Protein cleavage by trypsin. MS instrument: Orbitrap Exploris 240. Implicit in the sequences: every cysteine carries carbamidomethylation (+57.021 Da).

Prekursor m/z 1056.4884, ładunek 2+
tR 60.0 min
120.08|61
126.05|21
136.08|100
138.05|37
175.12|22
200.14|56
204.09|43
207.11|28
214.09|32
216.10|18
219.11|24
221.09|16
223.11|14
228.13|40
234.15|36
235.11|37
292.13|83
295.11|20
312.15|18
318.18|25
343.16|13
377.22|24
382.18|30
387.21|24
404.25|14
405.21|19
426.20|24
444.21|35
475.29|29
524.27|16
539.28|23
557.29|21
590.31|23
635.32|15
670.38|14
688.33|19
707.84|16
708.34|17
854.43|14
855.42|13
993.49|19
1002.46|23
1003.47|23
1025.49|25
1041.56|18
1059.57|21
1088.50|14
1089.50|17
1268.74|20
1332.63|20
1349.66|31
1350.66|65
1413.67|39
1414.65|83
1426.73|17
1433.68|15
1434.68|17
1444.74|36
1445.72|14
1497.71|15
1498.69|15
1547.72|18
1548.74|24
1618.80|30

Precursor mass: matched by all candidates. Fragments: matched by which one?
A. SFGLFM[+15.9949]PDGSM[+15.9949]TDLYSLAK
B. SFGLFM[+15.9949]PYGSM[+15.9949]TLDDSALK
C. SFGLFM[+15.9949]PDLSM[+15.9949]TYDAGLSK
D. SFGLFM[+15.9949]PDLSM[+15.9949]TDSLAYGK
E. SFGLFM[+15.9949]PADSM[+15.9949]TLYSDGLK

C fits best. For the b and y ions, the match counts are 4 for A, 4 for B, 10 for C, 6 for D and 4 for E.

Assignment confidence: secure
Annotated peaks:
ion	m/z
imm. F	120.08
imm. Y	136.08
a_2	207.11
y_2	234.15
b_2	235.11
b_3	292.13
internal-FGL	318.18
a_4	377.22
b_4-H2O	387.21
y_4	404.25
b_4	405.21
y_5	475.29
y_6	590.31
b_6-CH4SO	635.32
y_8	854.43
y_10	1088.50
y_10 iso1	1089.50
y_13-CH4SO	1349.66
y_13	1413.67